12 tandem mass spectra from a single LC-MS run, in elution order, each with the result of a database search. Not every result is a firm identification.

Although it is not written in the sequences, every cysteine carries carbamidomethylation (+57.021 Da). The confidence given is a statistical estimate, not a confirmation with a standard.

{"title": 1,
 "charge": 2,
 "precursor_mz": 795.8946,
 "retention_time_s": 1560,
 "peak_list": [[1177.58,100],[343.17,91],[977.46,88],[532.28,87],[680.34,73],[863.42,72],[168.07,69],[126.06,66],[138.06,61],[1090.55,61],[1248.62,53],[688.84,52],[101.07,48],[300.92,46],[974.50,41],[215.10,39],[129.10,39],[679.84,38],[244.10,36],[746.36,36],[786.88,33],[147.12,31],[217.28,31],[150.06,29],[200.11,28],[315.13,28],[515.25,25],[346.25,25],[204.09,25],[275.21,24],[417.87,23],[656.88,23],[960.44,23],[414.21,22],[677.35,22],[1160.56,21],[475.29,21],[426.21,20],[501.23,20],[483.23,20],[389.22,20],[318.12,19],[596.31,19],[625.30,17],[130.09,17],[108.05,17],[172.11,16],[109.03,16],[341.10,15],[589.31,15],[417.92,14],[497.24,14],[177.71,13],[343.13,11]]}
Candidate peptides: {"VDQASLNGESDEAKK": "firm"}
Modified residues: none
Theoretical neutral mass: 1589.7533 Da
From protein: P-type Ca(2+) transporter (RAK27_13130, A0AAW9K151)
Organism: Carnobacterium maltaromaticum
Identified fragments: 101.07 is immonium Q, 129.10 is y1-H2O, 130.09 is y1-NH3, 147.12 is y1, 172.11 is internal-QA-CO, 200.11 is internal-QA, 215.10 is b2, 244.10 is internal-DQ, 275.21 is y2, 315.13 is internal-DQA, 343.17 is b3, 346.25 is y3, 414.21 is b4, 475.29 is y4, 483.23 is b5-H2O, 596.31 is b6-H2O, 677.35 is y6, 679.84 is y13-H2O^2, 680.34 is y13-NH3^2, 688.84 is y13^2, 746.36 is y14^2, 786.88 is p-H2O^2, 863.42 is y8, 960.44 is y9-NH3, 977.46 is y9, 1090.55 is y10, 1160.56 is y11-NH3, 1177.58 is y11, 1248.62 is y12

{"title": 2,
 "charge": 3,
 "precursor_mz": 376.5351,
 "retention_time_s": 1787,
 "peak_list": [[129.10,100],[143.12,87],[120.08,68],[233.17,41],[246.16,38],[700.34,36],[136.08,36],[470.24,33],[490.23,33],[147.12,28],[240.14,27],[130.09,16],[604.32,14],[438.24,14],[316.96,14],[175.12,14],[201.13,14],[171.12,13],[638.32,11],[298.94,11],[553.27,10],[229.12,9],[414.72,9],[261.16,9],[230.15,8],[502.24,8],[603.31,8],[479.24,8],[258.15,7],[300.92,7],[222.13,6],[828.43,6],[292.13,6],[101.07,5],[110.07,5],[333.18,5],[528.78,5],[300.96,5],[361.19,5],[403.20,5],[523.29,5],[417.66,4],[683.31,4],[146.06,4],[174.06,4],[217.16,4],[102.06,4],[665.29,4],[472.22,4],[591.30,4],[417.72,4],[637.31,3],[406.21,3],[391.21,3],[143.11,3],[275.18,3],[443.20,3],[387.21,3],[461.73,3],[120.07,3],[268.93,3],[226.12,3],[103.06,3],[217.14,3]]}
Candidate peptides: {"AVEKFDYQK": "firm"}
Modified residues: none
Theoretical neutral mass: 1126.5659 Da
Identified fragments: 101.07 is immonium Q, 102.06 is immonium E, 120.08 is immonium F, 129.10 is y1-H2O, 130.09 is y1-NH3, 136.08 is immonium Y, 143.12 is a2, 147.12 is y1, 171.12 is b2, 201.13 is internal-VE-CO, 229.12 is internal-VE, 258.15 is y2-NH3, 275.18 is y2, 292.13 is internal-YQ, 391.21 is internal-KFD, 406.21 is y6-NH3^2, 414.72 is y6^2, 438.24 is y3, 470.24 is y7-H2O^2, 479.24 is y7^2, 528.78 is y8^2, 553.27 is y4, 683.31 is y5-NH3, 700.34 is y5, 828.43 is y6

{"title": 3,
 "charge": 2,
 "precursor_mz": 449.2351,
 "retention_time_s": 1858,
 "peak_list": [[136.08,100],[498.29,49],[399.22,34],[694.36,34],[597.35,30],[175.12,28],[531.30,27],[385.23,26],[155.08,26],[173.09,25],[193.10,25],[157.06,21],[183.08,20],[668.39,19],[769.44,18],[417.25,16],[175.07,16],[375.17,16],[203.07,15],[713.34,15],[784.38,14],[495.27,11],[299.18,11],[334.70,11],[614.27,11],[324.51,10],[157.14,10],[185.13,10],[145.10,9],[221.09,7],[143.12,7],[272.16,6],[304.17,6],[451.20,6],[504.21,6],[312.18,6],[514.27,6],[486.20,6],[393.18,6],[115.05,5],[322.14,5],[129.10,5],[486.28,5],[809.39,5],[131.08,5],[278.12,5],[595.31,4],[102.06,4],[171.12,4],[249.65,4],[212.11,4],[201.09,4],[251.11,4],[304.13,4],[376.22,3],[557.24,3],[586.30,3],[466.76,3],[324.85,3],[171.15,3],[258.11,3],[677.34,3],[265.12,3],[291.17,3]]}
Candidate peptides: {"IAVYCGSK": "firm"}
Modified residues: only the fixed ones
Theoretical neutral mass: 896.4426 Da
From protein: Cytokinin riboside 5'-monophosphate phosphoribohydrolase (RAK27_09405, A0AAW9JW69)
Organism: Carnobacterium maltaromaticum
Identified fragments: 129.10 is y1-H2O, 136.08 is immonium Y, 157.14 is a2, 185.13 is b2, 291.17 is y3, 451.20 is y4, 614.27 is y5, 713.34 is y6, 784.38 is y7
Further peaks fit a co-eluting peptide: SDYNLER (2+), giving 175.12 is y1, 203.07 is b2, 304.17 is y2, 417.25 is y3, 531.30 is y4, 694.36 is y5, 809.39 is y6

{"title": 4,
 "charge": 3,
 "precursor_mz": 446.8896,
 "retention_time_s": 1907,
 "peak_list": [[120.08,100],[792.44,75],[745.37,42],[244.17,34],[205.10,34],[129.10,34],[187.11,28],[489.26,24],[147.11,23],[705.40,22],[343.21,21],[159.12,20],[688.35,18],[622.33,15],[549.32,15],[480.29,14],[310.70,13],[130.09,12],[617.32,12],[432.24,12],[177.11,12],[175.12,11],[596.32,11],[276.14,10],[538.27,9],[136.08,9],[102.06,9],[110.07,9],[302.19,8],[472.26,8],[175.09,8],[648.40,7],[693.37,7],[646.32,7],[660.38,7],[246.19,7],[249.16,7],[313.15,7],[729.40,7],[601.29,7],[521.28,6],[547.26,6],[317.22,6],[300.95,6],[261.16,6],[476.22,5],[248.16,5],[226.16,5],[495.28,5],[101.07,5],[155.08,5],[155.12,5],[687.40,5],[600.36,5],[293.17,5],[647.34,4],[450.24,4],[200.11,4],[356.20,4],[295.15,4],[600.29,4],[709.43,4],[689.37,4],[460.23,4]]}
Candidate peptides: {"M[Oxidation]SDFIEKEPAR": "firm"}
Modified residues: oxidation on M1
Theoretical neutral mass: 1337.6286 Da
From protein: Energy-coupling factor ABC transporter ATP-binding protein (RAK27_12350, A0AAW9K4F4)
Organism: Carnobacterium maltaromaticum
Identified fragments: 102.06 is immonium E, 120.08 is immonium F, 175.12 is y1, 343.21 is y3, 356.20 is y6-H2O^2, 472.26 is y4, 495.28 is y8^2, 547.26 is b9^2, 729.40 is y6

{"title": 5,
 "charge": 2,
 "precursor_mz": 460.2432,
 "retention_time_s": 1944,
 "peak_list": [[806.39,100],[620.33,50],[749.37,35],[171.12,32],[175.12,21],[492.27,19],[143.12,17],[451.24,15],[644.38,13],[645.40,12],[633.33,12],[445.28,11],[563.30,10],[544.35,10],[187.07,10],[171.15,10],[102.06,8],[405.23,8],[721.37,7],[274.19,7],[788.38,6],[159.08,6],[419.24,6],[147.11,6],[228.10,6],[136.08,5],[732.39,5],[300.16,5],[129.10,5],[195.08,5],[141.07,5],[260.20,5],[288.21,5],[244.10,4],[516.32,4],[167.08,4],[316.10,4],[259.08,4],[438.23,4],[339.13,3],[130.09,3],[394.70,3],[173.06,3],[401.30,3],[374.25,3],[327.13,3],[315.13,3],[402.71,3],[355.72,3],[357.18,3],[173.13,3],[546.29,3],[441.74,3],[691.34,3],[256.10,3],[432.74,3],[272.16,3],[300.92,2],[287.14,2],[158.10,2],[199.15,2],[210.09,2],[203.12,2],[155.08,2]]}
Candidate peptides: {"IGEGASMVR": "firm"}
Modified residues: none
Theoretical neutral mass: 918.4593 Da
From protein: Pyridoxal 5'-phosphate synthase subunit PdxS (pdxS, A0AAW9K287)
Organism: Carnobacterium maltaromaticum
Identified fragments: 102.06 is immonium E, 141.07 is internal-AS-H2O, 143.12 is a2, 158.10 is y1-NH3, 159.08 is internal-AS, 171.12 is b2, 175.12 is y1, 187.07 is internal-GE, 244.10 is internal-GEG, 272.16 is a3, 274.19 is y2, 300.16 is b3, 315.13 is internal-GEGA, 357.18 is b4, 394.70 is y8-H2O^2, 405.23 is y3, 451.24 is p-H2O^2, 492.27 is y4, 563.30 is y5, 620.33 is y6, 749.37 is y7, 788.38 is y8-H2O, 806.39 is y8

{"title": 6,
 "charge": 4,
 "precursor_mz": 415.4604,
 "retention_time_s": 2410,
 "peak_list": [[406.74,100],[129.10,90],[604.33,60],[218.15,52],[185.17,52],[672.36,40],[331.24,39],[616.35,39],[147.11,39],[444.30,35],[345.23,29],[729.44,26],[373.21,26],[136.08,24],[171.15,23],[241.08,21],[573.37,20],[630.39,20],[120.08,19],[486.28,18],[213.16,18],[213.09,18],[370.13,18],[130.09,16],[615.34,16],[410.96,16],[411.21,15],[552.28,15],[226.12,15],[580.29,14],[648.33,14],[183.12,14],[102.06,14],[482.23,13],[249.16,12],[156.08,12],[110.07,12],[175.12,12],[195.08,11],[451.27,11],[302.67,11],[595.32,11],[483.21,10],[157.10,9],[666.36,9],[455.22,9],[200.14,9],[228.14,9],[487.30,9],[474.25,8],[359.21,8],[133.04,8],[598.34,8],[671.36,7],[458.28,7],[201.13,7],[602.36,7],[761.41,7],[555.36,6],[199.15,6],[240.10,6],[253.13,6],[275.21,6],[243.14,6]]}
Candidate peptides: {"QENKPDYFDRLPH": "good"}
Modified residues: none
Theoretical neutral mass: 1657.7849 Da
From protein: Bifunctional protein GlmU (glmU, A0AAW9JRB1)
Organism: Carnobacterium maltaromaticum
Identified fragments: 110.07 is immonium H, 120.08 is immonium F, 136.08 is immonium Y, 156.08 is y1, 240.10 is b2-H2O, 241.08 is b2-NH3, 253.13 is y2, 410.96 is p-H2O^4, 411.21 is p-H2O^4+i, 474.25 is y7^2, 482.23 is b4-H2O, 483.21 is b4-NH3, 580.29 is y9^2

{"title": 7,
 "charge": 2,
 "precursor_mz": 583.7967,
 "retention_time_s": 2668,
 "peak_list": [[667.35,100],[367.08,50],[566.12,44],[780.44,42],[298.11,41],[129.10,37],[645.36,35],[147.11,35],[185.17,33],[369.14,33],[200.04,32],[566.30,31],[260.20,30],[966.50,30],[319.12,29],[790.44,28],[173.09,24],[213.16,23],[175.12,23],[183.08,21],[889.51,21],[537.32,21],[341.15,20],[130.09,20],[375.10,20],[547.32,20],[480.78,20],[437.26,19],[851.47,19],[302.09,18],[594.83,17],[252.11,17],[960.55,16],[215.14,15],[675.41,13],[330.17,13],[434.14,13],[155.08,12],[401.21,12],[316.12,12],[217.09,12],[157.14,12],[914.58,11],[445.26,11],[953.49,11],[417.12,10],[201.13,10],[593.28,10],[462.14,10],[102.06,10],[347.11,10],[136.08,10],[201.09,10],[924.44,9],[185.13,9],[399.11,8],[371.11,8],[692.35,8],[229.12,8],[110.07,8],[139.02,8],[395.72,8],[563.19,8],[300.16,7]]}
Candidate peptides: {"EADALTEYVR": "firm"}
Modified residues: none
Theoretical neutral mass: 1165.5615 Da
From protein: Phosphoglucomutase (RAK27_08770, A0AAW9K4Y3)
Organism: Carnobacterium maltaromaticum
Identified fragments: 102.06 is a1, 136.08 is immonium Y, 173.09 is a2, 175.12 is y1, 183.08 is b2-H2O, 201.09 is b2, 298.11 is b3-H2O, 300.16 is internal-DAL, 316.12 is b3, 369.14 is b4-H2O, 401.21 is internal-DALT, 437.26 is y3, 566.30 is y4, 667.35 is y5, 780.44 is y6, 851.47 is y7, 966.50 is y8

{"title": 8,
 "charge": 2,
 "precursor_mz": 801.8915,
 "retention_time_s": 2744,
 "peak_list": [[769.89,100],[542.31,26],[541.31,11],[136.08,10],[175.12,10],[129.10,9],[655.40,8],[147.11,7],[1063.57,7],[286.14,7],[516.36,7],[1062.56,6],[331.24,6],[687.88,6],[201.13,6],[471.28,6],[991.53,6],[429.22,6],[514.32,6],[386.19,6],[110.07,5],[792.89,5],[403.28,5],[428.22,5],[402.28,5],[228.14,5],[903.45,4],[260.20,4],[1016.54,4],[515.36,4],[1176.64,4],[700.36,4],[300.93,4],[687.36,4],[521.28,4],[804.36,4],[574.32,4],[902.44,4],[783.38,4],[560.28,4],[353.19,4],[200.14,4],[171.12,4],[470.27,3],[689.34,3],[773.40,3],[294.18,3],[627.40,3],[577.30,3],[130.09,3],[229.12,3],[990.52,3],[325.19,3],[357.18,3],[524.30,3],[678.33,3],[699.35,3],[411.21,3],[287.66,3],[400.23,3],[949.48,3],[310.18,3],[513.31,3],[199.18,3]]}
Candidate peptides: {"[Gln->pyro-Glu]-QAGLSVLM[Oxidation]DDRNER": "good"}
Modified residues: cyclisation to pyroglutamate on the N-terminus and oxidation on M8
Theoretical neutral mass: 1601.7468 Da
From protein: Proline--tRNA ligase (proS, A0AAW9JR97)
Organism: Carnobacterium maltaromaticum
Identified fragments: 175.12 is y1, 325.19 is a4, 353.19 is b4, 521.28 is b6-H2O, 574.32 is y4, 689.34 is y5, 769.89 is p-CH4SO^2, 792.89 is p-H2O^2, 804.36 is y6

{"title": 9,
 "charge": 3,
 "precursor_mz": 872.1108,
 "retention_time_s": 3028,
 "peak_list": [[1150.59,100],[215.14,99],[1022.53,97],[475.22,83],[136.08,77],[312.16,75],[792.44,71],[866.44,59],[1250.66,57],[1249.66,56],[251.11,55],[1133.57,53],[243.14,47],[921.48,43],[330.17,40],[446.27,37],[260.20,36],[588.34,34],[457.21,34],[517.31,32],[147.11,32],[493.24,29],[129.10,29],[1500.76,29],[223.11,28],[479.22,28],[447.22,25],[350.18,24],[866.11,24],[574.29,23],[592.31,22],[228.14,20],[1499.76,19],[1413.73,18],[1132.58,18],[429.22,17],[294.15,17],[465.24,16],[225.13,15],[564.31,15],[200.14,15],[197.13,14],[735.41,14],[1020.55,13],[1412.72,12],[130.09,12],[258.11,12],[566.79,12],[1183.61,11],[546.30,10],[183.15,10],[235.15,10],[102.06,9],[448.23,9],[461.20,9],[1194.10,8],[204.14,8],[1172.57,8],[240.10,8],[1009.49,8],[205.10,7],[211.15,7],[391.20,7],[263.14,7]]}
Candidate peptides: {"QVDKDFNAQKEQYGDQFAELLK": "tentative"}
Identified fragments: 102.06 is immonium E, 129.10 is y1-H2O, 130.09 is y1-NH3, 136.08 is immonium Y, 147.11 is y1, 200.14 is a2, 228.14 is b2, 260.20 is y2, 592.31 is y10^2, 866.11 is p-H2O^3, 866.44 is p-NH3^3, 1020.55 is y9, 1183.61 is y10, 1194.10 is y20^2
Further peaks fit a co-eluting peptide: EISYVQTEGFAAGELK (2+), giving 243.14 is b2, 330.17 is b3, 446.27 is y4, 493.24 is b4, 517.31 is y5, 588.34 is y6, 735.41 is y7, 792.44 is y8, 921.48 is y9, 1022.53 is y10, 1150.59 is y11, 1249.66 is y12, 1412.72 is y13, 1499.76 is y14

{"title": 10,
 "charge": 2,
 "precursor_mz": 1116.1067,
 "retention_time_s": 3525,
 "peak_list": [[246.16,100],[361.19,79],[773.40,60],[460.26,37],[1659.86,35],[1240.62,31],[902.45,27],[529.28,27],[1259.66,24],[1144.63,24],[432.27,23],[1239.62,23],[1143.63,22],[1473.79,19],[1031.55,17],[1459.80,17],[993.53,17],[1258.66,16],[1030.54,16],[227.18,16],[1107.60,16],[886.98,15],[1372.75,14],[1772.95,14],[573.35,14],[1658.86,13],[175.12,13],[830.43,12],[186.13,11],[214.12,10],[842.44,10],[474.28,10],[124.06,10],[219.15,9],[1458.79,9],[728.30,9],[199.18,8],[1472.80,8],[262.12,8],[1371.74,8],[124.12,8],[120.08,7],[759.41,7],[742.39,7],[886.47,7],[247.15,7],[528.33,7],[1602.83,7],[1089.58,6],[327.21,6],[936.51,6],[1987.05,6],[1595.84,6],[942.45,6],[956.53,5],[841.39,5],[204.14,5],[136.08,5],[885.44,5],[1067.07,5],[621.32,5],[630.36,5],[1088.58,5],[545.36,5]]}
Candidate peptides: {"VFNVLGETIDLKEPFPADAR": "firm"}
Modified residues: none
Theoretical neutral mass: 2230.1634 Da
From protein: ATP synthase subunit beta (atpD, A0AAW9JY46)
Organism: Carnobacterium maltaromaticum
Identified fragments: 120.08 is immonium F, 175.12 is y1, 186.13 is internal-NV-CO, 214.12 is internal-NV, 219.15 is a2, 246.16 is y2, 247.15 is b2, 262.12 is internal-FN, 327.21 is internal-NVL, 361.19 is b3, 432.27 is a4, 460.26 is b4, 529.28 is y5, 573.35 is b5, 621.32 is y11-NH3^2, 630.36 is b6, 742.39 is b7-NH3, 759.41 is b7, 773.40 is y7, 886.47 is y16^2, 886.98 is y16^2+i, 902.45 is y8, 993.53 is b18^2, 1030.54 is y9, 1031.55 is y9+i, 1088.58 is b10, 1089.58 is b10+i, 1107.60 is p-NH3^2, 1143.63 is y10, 1144.63 is y10+i, 1258.66 is y11, 1259.66 is y11+i, 1371.74 is y12, 1458.79 is b13, 1472.80 is y13, 1658.86 is y15

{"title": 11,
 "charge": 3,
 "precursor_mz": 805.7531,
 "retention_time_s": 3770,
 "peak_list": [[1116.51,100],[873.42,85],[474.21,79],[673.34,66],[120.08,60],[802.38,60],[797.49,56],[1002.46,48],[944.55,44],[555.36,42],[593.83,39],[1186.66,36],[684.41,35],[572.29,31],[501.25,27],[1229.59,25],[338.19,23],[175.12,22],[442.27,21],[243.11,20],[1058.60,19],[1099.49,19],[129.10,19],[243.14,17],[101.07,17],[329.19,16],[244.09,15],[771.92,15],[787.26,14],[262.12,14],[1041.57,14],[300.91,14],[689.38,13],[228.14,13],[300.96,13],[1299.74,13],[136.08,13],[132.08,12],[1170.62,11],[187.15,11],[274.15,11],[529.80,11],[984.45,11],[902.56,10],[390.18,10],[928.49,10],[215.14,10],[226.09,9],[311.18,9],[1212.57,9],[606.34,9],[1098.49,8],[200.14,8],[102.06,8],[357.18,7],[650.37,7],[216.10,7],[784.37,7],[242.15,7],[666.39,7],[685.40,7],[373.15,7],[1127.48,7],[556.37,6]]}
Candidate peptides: {"KAELLELFNQLNEAETAYYR": "firm"}
Modified residues: none
Theoretical neutral mass: 2414.2118 Da
From protein: Uncharacterized protein (RAK27_17335, A0AAW9K3Q7)
Organism: Carnobacterium maltaromaticum
Identified fragments: 101.07 is immonium Q, 102.06 is immonium E, 120.08 is immonium F, 136.08 is immonium Y, 175.12 is y1, 200.14 is b2, 215.14 is internal-EL-CO, 216.10 is internal-NE-CO, 226.09 is internal-NE-H2O, 228.14 is internal-LN, 242.15 is internal-QL, 243.11 is internal-NQ, 243.14 is internal-EL, 244.09 is internal-NE, 262.12 is internal-FN, 311.18 is b3-H2O, 329.19 is b3, 338.19 is y2, 357.18 is internal-LNE, 390.18 is internal-FNQ, 442.27 is b4, 501.25 is y3, 529.80 is b9^2, 555.36 is b5, 572.29 is y4, 593.83 is b10^2, 650.37 is b11^2, 666.39 is b6-H2O, 673.34 is y5, 684.41 is b6, 771.92 is b13^2, 784.37 is y6-H2O, 797.49 is b7, 802.38 is y6, 873.42 is y7, 944.55 is b8, 984.45 is y8-H2O, 1002.46 is y8, 1041.57 is b9-NH3, 1058.60 is b9, 1098.49 is y9-H2O, 1099.49 is y9-NH3, 1116.51 is y9, 1186.66 is b10, 1212.57 is y10-NH3, 1229.59 is y10, 1299.74 is b11

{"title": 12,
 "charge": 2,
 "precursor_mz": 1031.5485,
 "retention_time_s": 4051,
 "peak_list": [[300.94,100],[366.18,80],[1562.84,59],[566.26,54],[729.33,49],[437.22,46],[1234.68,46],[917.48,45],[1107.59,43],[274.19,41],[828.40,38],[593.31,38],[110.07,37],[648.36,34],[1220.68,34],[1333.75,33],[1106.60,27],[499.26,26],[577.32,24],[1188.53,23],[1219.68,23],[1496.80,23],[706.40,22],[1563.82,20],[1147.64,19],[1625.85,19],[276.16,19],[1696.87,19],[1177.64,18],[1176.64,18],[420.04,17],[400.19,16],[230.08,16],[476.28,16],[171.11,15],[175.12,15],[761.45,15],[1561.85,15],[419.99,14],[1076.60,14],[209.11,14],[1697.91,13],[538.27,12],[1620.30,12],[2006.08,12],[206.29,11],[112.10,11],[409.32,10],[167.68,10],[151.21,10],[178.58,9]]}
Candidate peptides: {"DLHAEYVSAMALIATSIEK": "firm"}
Modified residues: none
Theoretical neutral mass: 2061.0452 Da
From protein: Adenylosuccinate lyase (purB, A0AAW9K0A9)
Organism: Carnobacterium maltaromaticum
Identified fragments: 110.07 is immonium H, 209.11 is internal-HA, 276.16 is y2, 366.18 is b3, 437.22 is b4, 476.28 is y4, 566.26 is b5, 577.32 is y5, 648.36 is y6, 729.33 is b6, 761.45 is y7, 828.40 is b7, 917.48 is y17^2, 1076.60 is y10, 1147.64 is y11, 1188.53 is b11, 1234.68 is y12, 1333.75 is y13, 1496.80 is y14, 1625.85 is y15, 1696.87 is y16

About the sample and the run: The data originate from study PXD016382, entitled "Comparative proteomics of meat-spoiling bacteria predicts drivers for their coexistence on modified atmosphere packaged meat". Conditions of this sample: material: bacterial cells; medium: meat simulation medium; time: exponential growth phase. Peptides were produced with trypsin as the protease. The measurements used Q Exactive HF-X as the mass spectrometer and HCD for fragmentation.